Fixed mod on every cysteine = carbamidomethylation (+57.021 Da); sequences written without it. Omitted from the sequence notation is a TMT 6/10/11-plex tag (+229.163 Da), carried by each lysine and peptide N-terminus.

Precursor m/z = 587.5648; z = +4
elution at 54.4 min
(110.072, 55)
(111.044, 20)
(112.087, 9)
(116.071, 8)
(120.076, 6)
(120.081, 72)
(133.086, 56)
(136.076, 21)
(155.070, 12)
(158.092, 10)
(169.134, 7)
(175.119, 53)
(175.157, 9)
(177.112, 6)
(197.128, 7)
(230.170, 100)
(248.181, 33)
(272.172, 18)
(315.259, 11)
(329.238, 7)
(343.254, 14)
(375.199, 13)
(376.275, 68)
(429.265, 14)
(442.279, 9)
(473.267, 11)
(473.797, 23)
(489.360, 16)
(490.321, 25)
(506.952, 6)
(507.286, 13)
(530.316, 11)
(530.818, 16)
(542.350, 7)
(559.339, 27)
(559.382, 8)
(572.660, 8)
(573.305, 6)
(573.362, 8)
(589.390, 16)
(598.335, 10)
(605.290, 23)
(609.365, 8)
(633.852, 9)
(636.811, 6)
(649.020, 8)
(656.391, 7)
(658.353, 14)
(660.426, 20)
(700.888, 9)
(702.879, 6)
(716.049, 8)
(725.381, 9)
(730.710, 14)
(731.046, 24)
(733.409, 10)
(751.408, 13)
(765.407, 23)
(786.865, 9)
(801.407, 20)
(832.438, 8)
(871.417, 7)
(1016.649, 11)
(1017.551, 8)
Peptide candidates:
  LFVAVCRGEREPVTEAER: 0.99
Calculated monoisotopic mass: 2346.2317 Da | Precursor error: -0.7 ppm | Share of listed intensity explained: 41% | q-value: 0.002
Fragment matches:
| m/z | ion |
|---|---|
| 112.087 | immonium R-17 |
| 120.081 | immonium F |
| 158.092 | y1-17 |
| 175.119 | y1 |
| 230.170 | intact tag |
| 315.259 | a1 |
| 343.254 | b1 |
| 375.199 | y3 |
| 473.267 | b10(3+) |
| 490.321 | b2 |
| 589.390 | b3 |
| 605.290 | y5 |
| 636.811 | y11(2+) |
| 658.353 | b15(3+) |
| 660.426 | b4 |
| 700.888 | b10-17(2+) |
| 765.407 | b11-17(2+) |
| 801.407 | y7 |
| 871.417 | y15-17(2+) |

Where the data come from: The peptides result from digestion with trypsin.